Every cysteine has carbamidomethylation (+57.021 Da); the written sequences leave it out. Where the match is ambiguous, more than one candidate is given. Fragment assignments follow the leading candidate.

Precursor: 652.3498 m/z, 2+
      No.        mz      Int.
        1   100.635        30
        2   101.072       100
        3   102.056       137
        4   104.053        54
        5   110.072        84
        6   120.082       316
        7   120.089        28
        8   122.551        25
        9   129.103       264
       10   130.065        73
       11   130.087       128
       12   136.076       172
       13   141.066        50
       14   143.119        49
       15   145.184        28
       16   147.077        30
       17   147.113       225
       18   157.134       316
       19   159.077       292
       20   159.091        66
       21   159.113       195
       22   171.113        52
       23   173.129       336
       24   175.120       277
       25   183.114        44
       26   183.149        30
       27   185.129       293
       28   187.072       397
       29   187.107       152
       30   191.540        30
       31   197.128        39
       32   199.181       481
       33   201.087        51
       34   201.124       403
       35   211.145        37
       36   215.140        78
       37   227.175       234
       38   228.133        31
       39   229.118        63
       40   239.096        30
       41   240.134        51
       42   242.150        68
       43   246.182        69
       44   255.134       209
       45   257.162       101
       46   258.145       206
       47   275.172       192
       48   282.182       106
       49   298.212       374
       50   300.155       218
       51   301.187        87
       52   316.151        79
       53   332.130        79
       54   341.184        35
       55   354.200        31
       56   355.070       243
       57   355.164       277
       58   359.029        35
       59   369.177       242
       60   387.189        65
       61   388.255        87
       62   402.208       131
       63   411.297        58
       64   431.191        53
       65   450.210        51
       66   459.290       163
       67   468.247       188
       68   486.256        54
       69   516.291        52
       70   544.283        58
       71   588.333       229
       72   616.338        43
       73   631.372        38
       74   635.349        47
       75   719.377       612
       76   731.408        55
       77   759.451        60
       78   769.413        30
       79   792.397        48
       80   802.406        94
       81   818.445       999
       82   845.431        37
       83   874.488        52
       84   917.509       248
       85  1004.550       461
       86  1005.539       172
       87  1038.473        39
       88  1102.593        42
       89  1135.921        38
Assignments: Q immonium = 101.072, E immonium = 102.056, M immonium = 104.053, y1-H2O = 129.103, y1-NH3 = 130.087, y1 = 147.113, a2 = 159.077, b2 = 187.072, y2-H2O = 257.162, y2-NH3 = 258.145, y2 = 275.172, b3 = 300.155, int(MEA) = 332.130, b4-H2O = 369.177, b4 = 387.189, y3 = 388.255, y4 = 459.290, b5-H2O = 468.247, b5 = 486.256, y5 = 588.333, y6 = 719.377, y7 = 818.445, y8 = 917.509, y9 = 1004.550
Putative peptide: N[+0.9840]ALSVVMEALQK (99%)
PTMs: deamidation on N1
Molecular formula: C56H98N14O19S
Calculated mass: 1302.6853 Da
Explained intensity: 45%
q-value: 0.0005
Taxon: Trypanosoma brucei
Order not shown by the fragments: N1-A2

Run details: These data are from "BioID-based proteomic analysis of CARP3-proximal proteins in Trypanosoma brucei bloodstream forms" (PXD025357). The sample analysed here came from Trypanosoma brucei. Recorded for this sample: material: cells; time: bloodstream form. Peptides were produced with trypsin as the protease. MS used: Q Exactive. Fragment peaks have been charge-reduced to 1+ wherever their charge could be determined.